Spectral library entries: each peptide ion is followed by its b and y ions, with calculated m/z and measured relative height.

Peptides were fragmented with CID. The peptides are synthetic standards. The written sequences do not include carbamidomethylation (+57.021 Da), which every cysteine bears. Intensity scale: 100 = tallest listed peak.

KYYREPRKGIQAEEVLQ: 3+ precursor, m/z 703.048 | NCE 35
228.118 1 b3++
260.160 3 y2+
292.166 1 b2+
306.169 1 b4++
359.229 1 y3+
419.216 1 b6++
455.229 1 b3+
488.271 1 y4+
497.267 1 b7++
561.314 1 b8++
611.330 5 b4+
635.859 1 y11++
646.367 1 b10++
684.386 13 y12++
688.351 1 y6+
710.396 1 b11++
740.373 6 b5+
745.915 1 b12++
748.907 1 y13++
810.436 4 b13++
816.410 1 y7+
837.425 1 b6+
874.958 6 b14++
908.489 1 y15++
924.492 48 b15++
929.494 1 y8+
981.034 100 b16++
986.515 1 y9+
990.021 4 y16++
993.526 1 b7+
1114.610 1 y10+
1121.621 1 b8+
1367.764 1 y12+
1619.865 1 b13+
1748.908 1 b14+

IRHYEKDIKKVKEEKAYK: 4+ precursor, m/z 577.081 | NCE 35
170.441 1 y4+++
204.129 1 b3++
213.455 4 y5+++
255.158 1 y4++
256.469 1 y6+++
270.192 4 b2+
276.489 1 b6+++
285.661 2 b4++
299.168 1 y7+++
310.176 4 y2+
314.831 1 b7+++
319.679 1 y5++
332.190 1 y8+++
350.182 9 b5++
381.213 4 y3+
384.200 1 y6++
395.224 1 b9+++
407.251 10 b3+
414.230 19 b6++
417.587 2 y10+++
437.923 6 b10+++
448.248 5 y7++
455.282 12 y11+++
470.945 11 b11+++
471.743 35 b7++
493.624 5 y12+++
497.782 9 y8++
509.308 6 y4+
513.644 48 b12+++
528.285 15 b8++
536.322 28 y13+++
556.658 27 b13+++
561.830 28 y9++
570.315 13 b4+
579.337 1 y14+++
592.333 17 b9++
599.672 7 b14+++
625.877 13 y10++
633.691 4 y15+++
638.351 9 y5+
642.370 22 b15+++
656.380 17 b10++
666.049 19 b16+++
679.377 9 y16+++
682.419 18 y11++
699.357 31 b5+
705.914 11 b11++
720.404 100 b17+++
731.411 27 y17+++
739.932 27 y12++
767.393 12 y6+
769.962 8 b12++
803.980 9 y13++
827.452 10 b6+
834.483 4 b13++
868.501 2 y14++
895.488 6 y7+
899.005 4 b14++
942.479 16 b7+
950.033 1 y15++
963.052 2 b15++
994.557 4 y8+
998.571 1 b16++
1055.563 3 b8+
1096.613 1 y17++
1122.652 1 y9+
1183.658 1 b9+
1250.747 1 y10+
1363.831 1 y11+
1410.822 1 b11+

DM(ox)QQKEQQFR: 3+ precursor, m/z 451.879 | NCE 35
175.119 14 y1+
225.627 1 y3++
263.070 48 b2+
289.656 7 y4++
322.187 37 y2+
324.145 6 b5++
354.177 5 y5++
388.666 35 b6++
391.128 16 b3+
418.225 56 y6++
450.246 1 y3+
452.695 1 b7++
482.254 65 y7++
516.724 11 b8++
519.187 21 b4+
546.283 100 y8++
578.305 41 y4+
590.259 3 b9++
619.801 3 y9++
647.282 5 b5+
707.347 12 y5+
776.324 8 b6+
835.442 1 y6+
904.383 2 b7+
1032.442 1 b8+

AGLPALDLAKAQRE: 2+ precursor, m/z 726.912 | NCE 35
242.150 1 b3+
304.162 1 y2+
339.203 1 b4+
408.240 1 y7++
410.240 2 b5+
432.220 3 y3+
465.754 1 y8++
503.257 15 y4+
511.306 1 b11++
522.296 4 y9++
523.324 3 b6+
557.814 2 y10++
575.335 1 b12++
606.341 100 y11++
631.352 12 y5+
638.351 4 b7+
653.385 9 b13++
662.883 9 y12++
691.394 3 y13++
702.389 12 y6+
751.435 2 b8+
815.473 15 y7+
822.472 3 b9+
930.500 17 y8+
950.567 2 b10+
1021.604 2 b11+
1043.584 6 y9+
1114.621 4 y10+
1149.663 1 b12+
1211.674 9 y11+
1305.764 1 b13+
1324.758 1 y12+
1381.780 1 y13+

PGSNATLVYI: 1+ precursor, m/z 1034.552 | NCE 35
295.165 1 y2+
356.156 6 b4+
427.194 18 b5+
507.318 1 y4+
528.241 5 b6+
608.365 1 y5+
641.325 24 b7+
679.403 2 y6+
740.394 100 b8+
793.445 1 y7+
880.477 1 y8+
903.457 56 b9+
937.499 1 y9+

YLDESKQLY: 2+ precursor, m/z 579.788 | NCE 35
182.081 22 y1+
276.163 1 y4++
277.155 27 b2+
295.165 11 y2+
384.200 1 y6++
392.182 10 b3+
423.224 11 y3+
432.709 8 b7++
441.714 1 y7++
489.251 33 b8++
498.256 2 y8++
521.224 12 b4+
551.319 9 y4+
608.256 5 b5+
638.351 16 y5+
736.351 8 b6+
767.393 13 y6+
864.410 36 b7+
882.420 91 y7+
977.494 100 b8+
995.504 3 y8+

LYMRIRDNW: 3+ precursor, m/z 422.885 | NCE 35
205.097 10 y1+
277.155 14 b2+
282.652 1 b4++
319.140 2 y2+
339.194 1 b5++
352.180 1 y5++
408.195 87 b3+
417.244 26 b6++
430.230 2 y6++
434.167 1 y3+
474.758 12 b7++
495.751 100 y7++
531.779 41 b8++
564.296 1 b4+
577.282 67 y8++
590.268 3 y4+
677.380 1 b5+
703.352 1 y5+

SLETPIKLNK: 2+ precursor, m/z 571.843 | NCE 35
201.123 21 b2+
261.156 8 y2+
308.213 1 y5++
330.166 15 b3+
356.739 10 y6++
374.240 9 y3+
385.226 14 b7++
407.263 20 y7++
431.214 17 b4+
471.785 32 y8++
502.335 11 y4+
528.266 22 b5+
528.327 22 y9++
615.419 6 y5+
641.350 4 b6+
712.472 100 y6+
769.445 4 b7+
813.519 61 y7+
882.529 10 b8+
942.562 40 y8+
996.572 15 b9+
1055.646 1 y9+

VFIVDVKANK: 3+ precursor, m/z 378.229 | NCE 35
131.081 1 y2++
147.113 1 y1+
166.600 1 y3++
230.648 1 y4++
247.144 13 b2+
261.156 1 y2+
280.182 35 y5++
332.193 1 y3+
337.695 1 y6++
360.228 2 b3+
387.229 5 y7++
436.766 1 b8++
443.771 100 y8++
459.297 1 b4+
460.288 1 y4+
493.787 1 b9++
517.306 23 y9++
559.356 1 y5+
574.324 6 b5+
674.383 2 y6+
773.452 1 y7+
872.524 1 b8+

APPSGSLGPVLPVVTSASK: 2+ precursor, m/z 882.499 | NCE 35
266.150 1 b3+
305.182 1 y3+
353.182 3 b4+
392.214 4 y4+
410.203 3 b5+
451.271 1 y9++
493.262 10 y5+
497.235 6 b6+
549.332 1 y11++
592.330 21 y6+
610.320 38 b7+
634.385 2 y13++
667.341 34 b8+
677.901 2 y14++
691.398 1 y7+
706.411 2 y15++
764.394 2 b9+
788.451 46 y8+
798.454 52 y17++
846.980 83 y18++
863.462 16 b10+
901.535 14 y9+
976.546 23 b11+
1000.604 3 y10+
1073.599 1 b12+
1097.656 76 y11+
1154.678 100 y12+
1172.667 17 b13+
1267.762 19 y13+
1271.736 7 b14+
1354.794 9 y14+
1372.783 3 b15+
1411.816 8 y15+
1459.816 1 b16+
1498.848 4 y16+
1530.853 3 b17+
1595.900 32 y17+
1617.885 2 b18+

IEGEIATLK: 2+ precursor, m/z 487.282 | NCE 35
147.113 1 y1+
243.134 34 b2+
260.197 1 y2+
273.186 1 y5++
300.155 2 b3+
361.245 3 y3+
366.219 1 y7++
429.198 4 b4+
430.740 1 y8++
432.282 5 y4+
542.282 1 b5+
545.366 8 y5+
613.319 1 b6+
674.408 2 y6+
714.367 1 b7+
731.430 100 y7+
827.451 1 b8+
860.472 15 y8+